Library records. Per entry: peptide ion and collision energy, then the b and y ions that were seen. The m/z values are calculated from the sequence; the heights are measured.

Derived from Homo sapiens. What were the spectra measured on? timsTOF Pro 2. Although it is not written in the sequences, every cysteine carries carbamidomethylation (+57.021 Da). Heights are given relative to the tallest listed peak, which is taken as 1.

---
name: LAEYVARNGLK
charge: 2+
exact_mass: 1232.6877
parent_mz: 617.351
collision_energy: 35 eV
peaks:
- [260.197, 0.638, "y2"]
- [317.218, 0.486, "y3"]
- [477.234, 0.875, "b4"]
- [757.468, 0.271, "y7"]
- [917.484, 0.712, "b8"]
- [974.505, 1.000, "b9"]
- [1087.589, 0.328, "b10"]
- [1120.611, 0.491, "y10"]

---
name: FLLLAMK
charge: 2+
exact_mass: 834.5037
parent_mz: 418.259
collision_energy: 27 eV
peaks:
- [278.153, 0.545, "y2"]
- [349.190, 0.656, "y3"]
- [462.274, 0.864, "y4"]
- [575.359, 1.000, "y5"]
- [688.443, 0.500, "y6"]

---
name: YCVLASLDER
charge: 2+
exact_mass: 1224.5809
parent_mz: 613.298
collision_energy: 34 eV
peaks:
- [304.162, 0.748, "y2"]
- [324.101, 0.212, "b2"]
- [419.188, 0.230, "y3"]
- [423.170, 0.327, "b3"]
- [532.273, 0.381, "y4"]
- [607.291, 0.252, "b5"]
- [619.305, 1.000, "y5"]
- [690.342, 0.642, "y6"]
- [803.426, 0.757, "y7"]
- [807.407, 0.372, "b7"]
- [902.494, 0.699, "y8"]
- [1062.525, 0.168, "y9"]

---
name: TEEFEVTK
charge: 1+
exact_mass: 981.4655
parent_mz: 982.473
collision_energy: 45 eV
peaks:
- [360.140, 0.845, "b3"]
- [623.340, 0.724, "y5"]
- [636.251, 0.672, "b5"]
- [735.320, 0.802, "b6"]
- [752.383, 1.000, "y6"]

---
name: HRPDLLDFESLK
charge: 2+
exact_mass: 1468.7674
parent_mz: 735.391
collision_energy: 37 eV
peaks:
- [294.167, 1.000, "b2"]
- [347.229, 0.369, "y3"]
- [506.247, 0.517, "b4"]
- [623.340, 0.819, "y5"]
- [732.415, 0.335, "b6"]
- [738.367, 0.738, "y6"]
- [847.442, 0.846, "b7"]
- [964.535, 0.356, "y8"]
- [1176.615, 0.248, "y10"]

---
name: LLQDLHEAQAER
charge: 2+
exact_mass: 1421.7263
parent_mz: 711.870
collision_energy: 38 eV
peaks:
- [355.234, 1.000, "b3"]
- [470.261, 0.984, "b4"]
- [503.257, 0.734, "y4"]
- [574.294, 0.968, "y5"]
- [703.337, 0.693, "y6"]
- [720.404, 0.774, "b6"]
- [840.396, 0.637, "y7"]
- [920.484, 0.693, "b8"]
- [953.480, 0.871, "y8"]
- [1068.507, 0.879, "y9"]
- [1196.565, 0.661, "y10"]

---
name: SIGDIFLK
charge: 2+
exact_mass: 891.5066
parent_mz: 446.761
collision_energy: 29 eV
peaks:
- [260.197, 0.750, "y2"]
- [407.265, 0.763, "y3"]
- [520.349, 0.801, "y4"]
- [692.398, 1.000, "y6"]
- [805.482, 0.635, "y7"]

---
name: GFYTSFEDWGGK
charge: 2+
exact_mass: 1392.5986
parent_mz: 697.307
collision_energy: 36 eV
peaks:
- [368.160, 0.945, "b3"]
- [447.235, 0.922, "y4"]
- [469.208, 1.000, "b4"]
- [562.262, 0.969, "y5"]
- [691.305, 0.906, "y6"]
- [838.373, 0.820, "y7"]
- [925.405, 0.492, "y8"]
- [1026.453, 0.812, "y9"]
- [1189.516, 0.508, "y10"]
- [1190.479, 0.391, "b10"]

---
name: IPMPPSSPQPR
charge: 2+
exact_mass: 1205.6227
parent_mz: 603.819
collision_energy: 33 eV
peaks:
- [584.315, 0.654, "y5"]
- [671.347, 0.897, "y6"]
- [710.354, 0.949, "b7"]
- [768.400, 0.923, "y7"]
- [807.407, 0.897, "b8"]
- [865.453, 0.628, "y8"]
- [935.466, 1.000, "b9"]
- [996.493, 0.513, "y9"]

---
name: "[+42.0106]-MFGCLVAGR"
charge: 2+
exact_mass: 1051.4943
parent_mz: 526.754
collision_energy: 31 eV
peaks:
- [303.178, 0.502, "y3"]
- [402.246, 0.408, "y4"]
- [515.330, 0.612, "y5"]
- [651.263, 0.239, "b5"]
- [675.361, 0.365, "y6"]
- [732.382, 1.000, "y7"]
- [879.451, 0.604, "y8"]

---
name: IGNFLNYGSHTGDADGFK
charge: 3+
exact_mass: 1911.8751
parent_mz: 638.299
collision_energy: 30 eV
peaks:
- [285.156, 0.469, "b3"]
- [351.203, 0.223, "y3"]
- [432.224, 0.456, "b4"]
- [466.230, 0.267, "y4"]
- [474.215, 0.409, "y9++"]
- [537.267, 0.453, "y5"]
- [545.308, 0.189, "b5"]
- [546.241, 0.436, "y11++"]
- [627.773, 0.692, "y12++"]
- [659.351, 0.402, "b6"]
- [684.794, 0.571, "y13++"]
- [709.315, 0.182, "y7"]
- [741.336, 0.791, "y14++"]
- [810.358, 0.311, "b16++"]
- [810.363, 1.000, "y8"]
- [814.871, 0.270, "y15++"]
- [871.892, 0.311, "y16++"]
- [900.403, 0.530, "y17++"]
- [947.422, 0.118, "y9"]
- [1034.454, 0.365, "y10"]
- [1091.475, 0.213, "y11"]

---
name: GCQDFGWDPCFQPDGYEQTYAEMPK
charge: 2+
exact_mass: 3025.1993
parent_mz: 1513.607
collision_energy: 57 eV
peaks:
- [375.206, 0.990, "y3"]
- [461.145, 0.886, "b4"]
- [575.286, 0.924, "y5"]
- [608.213, 0.400, "b5"]
- [665.235, 0.571, "b6"]
- [738.349, 0.952, "y6"]
- [839.397, 0.628, "y7"]
- [851.314, 0.724, "b7"]
- [966.341, 1.000, "b8"]
- [967.455, 0.705, "y8"]
- [1223.424, 0.667, "b10"]
- [1316.583, 0.829, "y11"]
- [1370.493, 0.819, "b11"]
- [1498.551, 0.857, "b12"]
- [1528.662, 0.848, "y13"]

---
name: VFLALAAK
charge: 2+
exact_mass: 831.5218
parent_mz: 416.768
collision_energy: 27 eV
peaks:
- [289.187, 0.804, "y3"]
- [402.271, 0.543, "y4"]
- [473.308, 0.515, "y5"]
- [586.392, 0.630, "y6"]
- [733.461, 1.000, "y7"]

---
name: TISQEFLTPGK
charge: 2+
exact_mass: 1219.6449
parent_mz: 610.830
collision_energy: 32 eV
peaks:
- [301.187, 0.844, "y3"]
- [302.171, 0.467, "b3"]
- [402.235, 0.760, "y4"]
- [430.230, 0.449, "b4"]
- [515.319, 0.814, "y5"]
- [559.272, 0.341, "b5"]
- [662.387, 0.509, "y6"]
- [706.341, 0.677, "b6"]
- [791.430, 0.749, "y7"]
- [819.425, 0.431, "b7"]
- [919.488, 0.060, "y8"]
- [920.472, 0.323, "b8"]
- [1006.520, 1.000, "y9"]